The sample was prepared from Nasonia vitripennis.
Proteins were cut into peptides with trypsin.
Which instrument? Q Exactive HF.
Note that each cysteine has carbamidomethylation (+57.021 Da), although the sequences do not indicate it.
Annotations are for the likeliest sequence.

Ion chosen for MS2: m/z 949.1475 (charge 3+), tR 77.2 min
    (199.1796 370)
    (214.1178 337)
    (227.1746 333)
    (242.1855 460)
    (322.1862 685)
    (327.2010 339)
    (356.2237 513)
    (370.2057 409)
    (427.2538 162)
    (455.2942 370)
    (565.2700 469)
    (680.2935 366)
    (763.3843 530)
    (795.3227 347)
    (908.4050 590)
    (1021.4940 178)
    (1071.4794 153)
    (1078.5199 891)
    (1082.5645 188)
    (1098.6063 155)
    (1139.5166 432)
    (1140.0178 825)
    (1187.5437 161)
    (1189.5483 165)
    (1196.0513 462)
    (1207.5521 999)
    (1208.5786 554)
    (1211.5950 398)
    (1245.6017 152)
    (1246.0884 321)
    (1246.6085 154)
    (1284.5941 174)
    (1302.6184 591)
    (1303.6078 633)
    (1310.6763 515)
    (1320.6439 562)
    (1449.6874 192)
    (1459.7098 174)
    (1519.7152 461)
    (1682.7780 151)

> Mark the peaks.
- 322.19: y2 +FR
- 565.27: y4 +QD
- 680.29: y5 +D
- 795.32: y6 +D
- 908.41: y7 +L
- 1021.49: y8 +L
- 1078.52: y9 +G
- 1207.55: y10 +E
- 1320.64: y11 +I
- 1519.72: y13 +AQ
- 1682.78: y14 +Y
- 1139.52: y20^2
- 1196.05: y21^2 +L
- 1245.60: y22^2 +V
- 1302.62: y23^2 +N
- 242.19: b2 +LK
- 356.22: b3 +N
- 455.29: b4 +V
- 763.38: b14^2
- 1189.55: y10-H2O
- 1303.61: y11-NH3
- 1187.54: y21-NH3^2
- 199.18: int LL-CO
- 214.12: int NV
- 227.17: int LL
- 327.20: int NVL
- 1140.02: y20^2 13C

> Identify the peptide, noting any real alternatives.
LKNVLSANADHYAQIEGLLDDQDFR (probable, 90%)

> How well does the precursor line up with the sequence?
The calculated value is m/z 949.1420, and the resulting error is +5.8 ppm.

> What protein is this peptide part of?
Hypoxia up-regulated protein 1 (A0A7M7H442), residues 311 to 335; it is shared, with other genes numbering 2.

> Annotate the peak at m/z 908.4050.
You are looking at y7 at m/z 908.4050, which corresponds to the last 7 residues (LDDQDFR), charge 1+.

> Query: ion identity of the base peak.
The ion y10 accounts for m/z 1207.5521: the last 10 residues (EGLLDDQDFR), charge 1+.